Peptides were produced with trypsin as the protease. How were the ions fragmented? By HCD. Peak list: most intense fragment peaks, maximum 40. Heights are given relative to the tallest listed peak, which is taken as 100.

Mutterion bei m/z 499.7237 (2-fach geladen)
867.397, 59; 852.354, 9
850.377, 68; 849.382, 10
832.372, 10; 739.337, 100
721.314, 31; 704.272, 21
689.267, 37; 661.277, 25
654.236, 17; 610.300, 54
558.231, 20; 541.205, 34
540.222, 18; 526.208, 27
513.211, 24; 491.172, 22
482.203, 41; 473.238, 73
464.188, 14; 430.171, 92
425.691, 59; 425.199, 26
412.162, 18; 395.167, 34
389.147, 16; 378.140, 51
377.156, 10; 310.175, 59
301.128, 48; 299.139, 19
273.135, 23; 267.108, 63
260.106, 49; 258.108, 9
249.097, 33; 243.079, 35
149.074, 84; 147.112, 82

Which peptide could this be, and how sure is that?
MQEHYYK
Confidence in the match: 0.99
Other possibilities: n/a

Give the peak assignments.
147.112: y_1
310.175: y_2
473.238: y_3
610.300: y_4
739.337: y_5
867.397: y_6
260.106: b_2
389.147: b_3
526.208: b_4
689.267: b_5
849.382: y_6-H2O
850.377: y_6-NH3
425.199: y_6-H2O++
425.691: y_6-NH3++
243.079: b_2-NH3
661.277: a_5
249.097: int EH-H2O
258.108: int QE
267.108: int EH
273.135: int HY-CO
301.128: int HY
377.156: int QEH-H2O
395.167: int QEH
412.162: int EHY-H2O
430.171: int EHY
558.231: int QEHY

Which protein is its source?
DNA-directed RNA polymerase subunit alpha (rpoA, Q6MJ36, Bdellovibrio bacteriovorus), residues 1 to 7.

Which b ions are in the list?
b2, b3, b4 and b5.

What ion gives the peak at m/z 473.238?
You are looking at y_3 at m/z 473.238, which corresponds to the last 3 residues (YYK), charge 1+.

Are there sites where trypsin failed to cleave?
There are none.